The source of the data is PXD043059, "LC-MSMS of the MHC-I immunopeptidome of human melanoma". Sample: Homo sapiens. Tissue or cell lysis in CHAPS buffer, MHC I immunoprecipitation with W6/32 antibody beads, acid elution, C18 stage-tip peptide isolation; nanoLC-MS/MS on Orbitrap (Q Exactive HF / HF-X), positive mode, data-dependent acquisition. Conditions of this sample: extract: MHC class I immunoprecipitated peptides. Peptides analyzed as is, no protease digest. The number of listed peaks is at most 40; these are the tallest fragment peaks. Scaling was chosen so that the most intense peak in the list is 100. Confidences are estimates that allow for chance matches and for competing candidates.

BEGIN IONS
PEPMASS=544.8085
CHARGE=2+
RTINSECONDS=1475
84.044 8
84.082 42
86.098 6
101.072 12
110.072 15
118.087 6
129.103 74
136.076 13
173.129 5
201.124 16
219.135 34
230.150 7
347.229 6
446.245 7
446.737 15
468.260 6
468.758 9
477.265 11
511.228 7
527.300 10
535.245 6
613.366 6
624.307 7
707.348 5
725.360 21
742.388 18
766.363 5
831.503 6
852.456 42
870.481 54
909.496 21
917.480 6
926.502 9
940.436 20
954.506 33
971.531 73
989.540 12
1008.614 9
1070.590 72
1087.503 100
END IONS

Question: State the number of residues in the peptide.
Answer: The peptide is 9 residues long.

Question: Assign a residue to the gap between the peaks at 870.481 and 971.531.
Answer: The two peaks differ by 101.050; this matches threonine (T), residue mass 101.048.

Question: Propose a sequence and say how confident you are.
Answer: QENRITKTV - 99%

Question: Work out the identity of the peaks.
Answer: b8 at 971.531 | b7 at 870.481 | Imm-K-NH3 at 84.082 | y2 at 219.135 | b8-NH3 at 954.506 | b6-NH3 at 725.360 | b6 at 742.388 | y2-H2O at 201.124 | a1 at 101.072 | b8-H2O 2+ at 477.265 | Imm-E-H2O at 84.044 | int(TK) at 230.150 | b4-NH3 at 511.228 | b5-NH3 at 624.307 | y3 at 347.229 | y1 at 118.087 | y7 at 831.503 | Imm-L/I at 86.098

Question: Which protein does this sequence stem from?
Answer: Protein TANC1 (TANC1, Q9C0D5), residues 1815 to 1823.